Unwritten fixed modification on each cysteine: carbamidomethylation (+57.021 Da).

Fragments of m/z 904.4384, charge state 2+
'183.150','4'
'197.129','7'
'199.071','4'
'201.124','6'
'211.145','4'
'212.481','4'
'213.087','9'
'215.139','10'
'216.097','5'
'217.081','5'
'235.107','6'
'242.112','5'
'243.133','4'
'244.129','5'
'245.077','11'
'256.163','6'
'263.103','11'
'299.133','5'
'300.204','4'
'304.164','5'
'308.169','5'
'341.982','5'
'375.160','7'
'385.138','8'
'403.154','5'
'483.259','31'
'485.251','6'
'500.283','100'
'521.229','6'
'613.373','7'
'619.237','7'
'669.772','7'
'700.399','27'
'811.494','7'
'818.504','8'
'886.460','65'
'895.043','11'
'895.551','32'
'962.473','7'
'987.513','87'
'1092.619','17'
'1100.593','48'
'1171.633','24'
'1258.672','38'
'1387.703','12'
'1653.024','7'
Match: ASFDESALTGESIPVER - near certain, 99%
Calculated monoisotopic mass: 1806.8636 Da
Share of listed intensity explained: 75%
Bond coverage: 10 of 16
Order taken from the database: A1-D4, G10-E11, P14-V15, E16-R17
Peak identities:
y2	304.164
y4	500.283
y5	613.373
y6	700.399
y8	886.460
y9	987.513
y10	1100.593
y11	1171.633
y12	1258.672
y13	1387.703
y4-NH3	483.259
y9-H2O++	485.251
b4-H2O	403.154
b6-H2O	619.237
IP-CO internal	183.150
PV internal	197.129
ES-H2O internal	199.071
SI internal	201.124
IP internal	211.145
LT internal	215.139
ES internal	217.081
SF internal	235.107
DE internal	245.077
FD internal	263.103

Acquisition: The sample: organism: Escherichia coli prey with Bdellovibrio bacteriovorus predator; strain: B. bacteriovorus HD100 Δbd0875 on E. coli S17-1; material: empty bdelloplasts enriched by Percoll gradient; genotype: predator deletion of bd0875 (MIDAS adhesin). Digested with trypsin. The spectra come from Q Exactive, and fragmentation was by HCD.